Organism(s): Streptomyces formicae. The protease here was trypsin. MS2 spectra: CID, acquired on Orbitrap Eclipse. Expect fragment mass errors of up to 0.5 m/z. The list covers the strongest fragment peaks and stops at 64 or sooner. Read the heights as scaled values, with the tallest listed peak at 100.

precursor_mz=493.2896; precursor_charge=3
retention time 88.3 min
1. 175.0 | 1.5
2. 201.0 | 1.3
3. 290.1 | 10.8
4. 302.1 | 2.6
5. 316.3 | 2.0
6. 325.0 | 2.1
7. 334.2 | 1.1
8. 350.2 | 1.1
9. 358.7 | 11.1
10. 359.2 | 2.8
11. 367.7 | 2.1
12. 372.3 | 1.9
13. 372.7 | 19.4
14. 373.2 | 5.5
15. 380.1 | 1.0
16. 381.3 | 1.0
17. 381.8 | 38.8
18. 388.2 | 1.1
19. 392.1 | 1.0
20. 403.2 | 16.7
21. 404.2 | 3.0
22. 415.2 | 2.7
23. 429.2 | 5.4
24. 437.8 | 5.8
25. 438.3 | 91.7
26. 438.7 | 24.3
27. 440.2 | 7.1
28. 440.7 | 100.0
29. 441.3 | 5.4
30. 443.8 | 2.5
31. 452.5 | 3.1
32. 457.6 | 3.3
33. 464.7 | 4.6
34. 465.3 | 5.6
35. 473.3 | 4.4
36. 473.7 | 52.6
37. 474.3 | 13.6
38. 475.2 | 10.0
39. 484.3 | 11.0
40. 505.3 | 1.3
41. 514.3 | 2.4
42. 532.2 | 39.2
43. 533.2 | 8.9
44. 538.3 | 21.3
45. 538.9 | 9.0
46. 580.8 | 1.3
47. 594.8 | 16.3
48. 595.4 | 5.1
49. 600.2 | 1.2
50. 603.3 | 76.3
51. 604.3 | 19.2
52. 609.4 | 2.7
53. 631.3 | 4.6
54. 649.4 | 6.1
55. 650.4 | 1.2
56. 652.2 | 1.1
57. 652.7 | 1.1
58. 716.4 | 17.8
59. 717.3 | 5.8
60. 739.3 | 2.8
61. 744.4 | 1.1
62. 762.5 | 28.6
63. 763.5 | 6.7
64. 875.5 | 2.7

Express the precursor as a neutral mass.
Multiplying (m/z − 1.00728) by 3 gives a neutral mass of 1476.847 Da.

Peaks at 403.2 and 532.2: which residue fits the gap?
gap=129.0; residue=glutamate (E); residue mass=129.0

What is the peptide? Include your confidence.
- (+304.21)-TVGSLLAEIDR [very strong, 99%]

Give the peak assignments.
m/z 290.1: y2
m/z 403.2: y3
m/z 532.2: y4
m/z 603.3: y5
m/z 302.1: y5(2+)
m/z 716.4: y6
m/z 358.7: y6(2+)
m/z 415.2: y7(2+)
m/z 649.4: b4
m/z 762.5: b5
m/z 381.8: b5(2+)
m/z 875.5: b6
m/z 438.3: b6(2+)
m/z 473.7: b7(2+)
m/z 538.3: b8(2+)
m/z 594.8: b9(2+)
m/z 514.3: y4-18
m/z 631.3: b4-18
m/z 372.7: b5-18(2+)
m/z 429.2: b6-18(2+)
m/z 404.2: y3 M+1
m/z 533.2: y4 M+1
m/z 604.3: y5 M+1
m/z 650.4: b4 M+1
m/z 717.3: y6 M+1
m/z 763.5: b5 M+1

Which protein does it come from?
Long-chain-fatty-acid--CoA ligase (KY5_6714, A0A291QJH5), residues 163 to 173.

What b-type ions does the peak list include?
b4, b5, b6, b7, b8 and b9.

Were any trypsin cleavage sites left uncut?
No.

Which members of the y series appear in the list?
y2, y3, y4, y5, y6 and y7.